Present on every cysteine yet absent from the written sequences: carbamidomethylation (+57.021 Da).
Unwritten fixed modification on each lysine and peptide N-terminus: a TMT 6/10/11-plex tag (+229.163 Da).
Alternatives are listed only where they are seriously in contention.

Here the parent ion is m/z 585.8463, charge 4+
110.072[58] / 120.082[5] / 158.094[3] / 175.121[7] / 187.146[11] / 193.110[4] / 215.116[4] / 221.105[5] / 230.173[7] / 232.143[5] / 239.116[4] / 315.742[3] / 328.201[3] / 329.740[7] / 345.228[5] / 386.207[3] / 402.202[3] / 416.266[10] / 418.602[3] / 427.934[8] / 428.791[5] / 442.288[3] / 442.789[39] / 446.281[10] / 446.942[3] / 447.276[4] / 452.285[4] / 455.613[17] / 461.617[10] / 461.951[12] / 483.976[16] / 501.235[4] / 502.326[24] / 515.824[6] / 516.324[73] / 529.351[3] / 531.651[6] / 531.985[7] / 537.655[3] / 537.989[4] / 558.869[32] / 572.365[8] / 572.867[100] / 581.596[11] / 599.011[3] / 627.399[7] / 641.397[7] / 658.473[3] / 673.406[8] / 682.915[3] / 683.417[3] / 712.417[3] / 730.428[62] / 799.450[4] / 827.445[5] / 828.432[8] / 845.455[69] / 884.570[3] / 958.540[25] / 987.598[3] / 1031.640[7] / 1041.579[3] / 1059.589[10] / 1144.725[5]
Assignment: AKPEFLHTLN(+0.98)GSGLAIGR
Assignment confidence: near certain, 99%
Other contenders: none close
Modifications: deamidation on N10
Calculated mass: 2339.3367 Da
Order not fixed by the main ion series: A1-K2, P3-E4, S12-G13
Fragment matches:
110.072[58] = Imm-H / 120.082[5] = Imm-F / 158.094[3] = y1-NH3 / 175.121[7] = y1 / 187.146[11] = unknown / 193.110[4] = unknown / 215.116[4] = y2-NH3 / 221.105[5] = internal HT-H2O / 230.173[7] = intact tag / 232.143[5] = y2 / 239.116[4] = internal HT / 315.742[3] = unknown / 328.201[3] = y3-NH3 / 329.740[7] = b2^2 / 345.228[5] = y3 / 386.207[3] = unknown / 402.202[3] = unknown / 416.266[10] = y4 / 418.602[3] = unknown / 427.934[8] = b7^3 / 428.791[5] = unknown / 442.288[3] = unknown / 442.789[39] = b4^2 / 446.281[10] = unknown / 446.942[3] = unknown / 447.276[4] = unknown / 452.285[4] = unknown / 455.613[17] = unknown / 461.617[10] = b8^3 / 461.951[12] = b8^3 iso1 / 483.976[16] = unknown / 501.235[4] = unknown / 502.326[24] = unknown / 515.824[6] = unknown / 516.324[73] = b5^2 / 529.351[3] = y5 / 531.651[6] = unknown / 531.985[7] = unknown / 537.655[3] = b10^3 / 537.989[4] = b10^3 iso1 / 558.869[32] = unknown / 572.365[8] = unknown / 572.867[100] = b6^2 / 581.596[11] = parent-NH3^4 / 599.011[3] = unknown / 627.399[7] = unknown / 641.397[7] = b7^2 / 658.473[3] = b2 / 673.406[8] = y7 / 682.915[3] = b8-H2O^2 / 683.417[3] = b8-H2O^2 iso1 / 712.417[3] = y8-H2O / 730.428[62] = y8 / 799.450[4] = unknown / 827.445[5] = y9-H2O / 828.432[8] = y9-NH3 / 845.455[69] = y9 / 884.570[3] = b4 / 958.540[25] = y10 / 987.598[3] = unknown / 1031.640[7] = b5 / 1041.579[3] = y11-H2O / 1059.589[10] = y11 / 1144.725[5] = b6

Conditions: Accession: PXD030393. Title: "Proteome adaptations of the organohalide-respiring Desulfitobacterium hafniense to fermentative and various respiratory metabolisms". Source species: Desulfitobacterium hafniense DCB-2. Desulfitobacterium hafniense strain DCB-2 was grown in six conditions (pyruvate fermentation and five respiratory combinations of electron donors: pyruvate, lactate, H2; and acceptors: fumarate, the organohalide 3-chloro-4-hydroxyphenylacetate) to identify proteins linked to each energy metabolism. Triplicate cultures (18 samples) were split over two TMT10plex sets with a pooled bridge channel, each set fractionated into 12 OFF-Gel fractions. Enzyme: trypsin. Setup: Orbitrap Fusion Lumos, HCD.